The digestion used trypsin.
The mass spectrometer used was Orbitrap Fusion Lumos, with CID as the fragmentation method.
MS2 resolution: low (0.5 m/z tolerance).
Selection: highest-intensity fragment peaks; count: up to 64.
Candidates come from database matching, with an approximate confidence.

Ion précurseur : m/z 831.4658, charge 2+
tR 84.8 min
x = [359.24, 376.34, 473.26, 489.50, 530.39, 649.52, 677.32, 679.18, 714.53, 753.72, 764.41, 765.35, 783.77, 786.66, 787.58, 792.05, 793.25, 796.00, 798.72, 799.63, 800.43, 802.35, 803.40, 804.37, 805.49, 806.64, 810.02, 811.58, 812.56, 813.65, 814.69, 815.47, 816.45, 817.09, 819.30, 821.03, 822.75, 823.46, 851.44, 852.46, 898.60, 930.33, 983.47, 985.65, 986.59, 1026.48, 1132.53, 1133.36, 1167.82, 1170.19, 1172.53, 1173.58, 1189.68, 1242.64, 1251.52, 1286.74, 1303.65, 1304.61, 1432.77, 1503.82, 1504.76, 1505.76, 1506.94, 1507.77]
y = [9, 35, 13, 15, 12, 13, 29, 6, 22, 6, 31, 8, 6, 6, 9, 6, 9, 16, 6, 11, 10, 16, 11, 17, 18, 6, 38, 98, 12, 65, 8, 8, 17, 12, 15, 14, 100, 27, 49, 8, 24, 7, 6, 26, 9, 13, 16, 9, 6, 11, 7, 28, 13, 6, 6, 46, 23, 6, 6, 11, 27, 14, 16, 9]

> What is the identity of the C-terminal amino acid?
Lysine, symbol K.

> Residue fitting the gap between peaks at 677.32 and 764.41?
The distance between the peaks is 87.09, which fits the residue mass of serine (S), 87.03.

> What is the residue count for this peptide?
11 residues long.

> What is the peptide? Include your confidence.
1) [+229.1629]-ENGFSSPPQIK[+229.1629] (0.99)

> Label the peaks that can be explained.
376.34 y1
489.50 y2
714.53 y4
811.58 y5
898.60 y6
985.65 y7
1189.68 y9
1303.65 y10
359.24 b1
473.26 b2
530.39 b3
677.32 b4
764.41 b5
851.44 b6
1173.58 b9
1286.74 b10
822.75 parent-H2O²⁺
765.35 b5 M+1
812.56 y5 M+1
852.46 b6 M+1
986.59 y7 M+1
1304.61 y10 M+1

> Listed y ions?
y1, y2, y4, y5, y6, y7, y9 and y10.

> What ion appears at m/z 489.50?
The m/z 489.50 peak is y2, meaning the last 2 residues (IK), charge 1+.

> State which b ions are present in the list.
b1, b2, b3, b4, b5, b6, b9 and b10.